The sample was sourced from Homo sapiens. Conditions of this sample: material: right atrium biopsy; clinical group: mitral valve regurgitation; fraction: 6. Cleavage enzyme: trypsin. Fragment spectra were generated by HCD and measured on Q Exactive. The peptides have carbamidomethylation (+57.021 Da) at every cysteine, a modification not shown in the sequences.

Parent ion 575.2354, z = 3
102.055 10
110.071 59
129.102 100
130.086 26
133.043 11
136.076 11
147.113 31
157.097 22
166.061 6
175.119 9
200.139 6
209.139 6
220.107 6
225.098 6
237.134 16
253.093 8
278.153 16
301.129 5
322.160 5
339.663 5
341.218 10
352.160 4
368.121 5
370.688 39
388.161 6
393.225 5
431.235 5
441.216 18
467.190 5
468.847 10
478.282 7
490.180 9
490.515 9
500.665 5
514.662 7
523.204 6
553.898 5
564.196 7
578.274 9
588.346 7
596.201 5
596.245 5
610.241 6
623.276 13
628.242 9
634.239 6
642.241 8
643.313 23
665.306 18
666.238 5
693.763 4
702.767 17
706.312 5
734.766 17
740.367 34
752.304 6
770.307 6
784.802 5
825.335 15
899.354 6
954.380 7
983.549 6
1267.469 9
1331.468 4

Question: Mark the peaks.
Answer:
147.113 y1 +K
278.153 y2 +M
441.216 y3 +Y
578.274 y4 +H
665.306 y5 +S
825.335 y6 +C
954.380 y7 +E
1331.468 y10 +DDM[Oxidation]
666.238 y10^2+
734.766 y11^2+ +H
490.180 y11^3+
523.204 y12^3+ +V
157.097 b2 +GV
393.225 b4 +VH
623.276 b6 +DD
770.307 b7 +M[Oxidation]
899.354 b8 +E
642.241 b11^2+ +CSH
130.086 y1-NH3
1267.469 y10-CH4SO
634.239 y10-CH4SO^2+
702.767 y11-CH4SO^2+
706.312 b7-CH4SO
752.304 b7-H2O
129.102 a2
553.898 prec-CH4SO^3+
209.139 internal VH-CO
225.098 internal SH
237.134 internal VH
253.093 internal HD
301.129 internal HY
352.160 internal VHD
368.121 internal HDD
388.161 internal SHY
467.190 internal VHDD
102.055 immonium E
110.071 immonium H
133.043 immonium C(cam)
136.076 immonium Y
490.515 y11^3+ iso1

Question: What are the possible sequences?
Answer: GVVHDDM[Oxidation]ECSHYMK
Probability correct: 99%
Runners-up: nothing close